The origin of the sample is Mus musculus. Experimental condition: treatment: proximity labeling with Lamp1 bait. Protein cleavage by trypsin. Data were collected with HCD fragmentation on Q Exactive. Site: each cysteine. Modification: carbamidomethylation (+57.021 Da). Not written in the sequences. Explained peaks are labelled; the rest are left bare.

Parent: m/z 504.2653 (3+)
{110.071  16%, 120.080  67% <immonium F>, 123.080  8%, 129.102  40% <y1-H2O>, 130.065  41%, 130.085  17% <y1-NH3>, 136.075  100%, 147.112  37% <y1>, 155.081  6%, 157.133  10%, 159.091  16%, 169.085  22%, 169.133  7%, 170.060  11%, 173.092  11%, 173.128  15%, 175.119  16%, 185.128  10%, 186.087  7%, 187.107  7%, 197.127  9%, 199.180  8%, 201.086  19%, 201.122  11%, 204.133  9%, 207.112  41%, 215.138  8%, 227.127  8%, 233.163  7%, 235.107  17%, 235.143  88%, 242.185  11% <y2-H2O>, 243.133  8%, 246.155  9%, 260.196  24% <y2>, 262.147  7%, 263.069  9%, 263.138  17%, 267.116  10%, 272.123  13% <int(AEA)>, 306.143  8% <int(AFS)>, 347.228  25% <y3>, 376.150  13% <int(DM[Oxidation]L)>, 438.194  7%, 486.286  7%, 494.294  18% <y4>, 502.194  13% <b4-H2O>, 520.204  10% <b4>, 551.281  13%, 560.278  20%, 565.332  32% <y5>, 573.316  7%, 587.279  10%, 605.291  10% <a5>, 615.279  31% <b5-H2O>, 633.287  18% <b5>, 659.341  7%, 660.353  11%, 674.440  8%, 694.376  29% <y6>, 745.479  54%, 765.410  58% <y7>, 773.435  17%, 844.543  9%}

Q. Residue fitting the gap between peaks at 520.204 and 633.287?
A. A gap of 113.083 fits leucine or isoleucine (L/I), residue mass 113.084.

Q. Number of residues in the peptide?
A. Peptide length = 13 residues.

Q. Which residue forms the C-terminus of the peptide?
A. The residue is lysine (K).

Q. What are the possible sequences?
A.
1. EKDM[Oxidation]LLAEAFSLK, probability 0.99

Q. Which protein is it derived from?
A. Unconventional myosin-XVIIIa (Myo18a, Q9JMH9), residues 1483 to 1495.

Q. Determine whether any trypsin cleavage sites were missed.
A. Yes, 1; the enzyme did not cut after K2.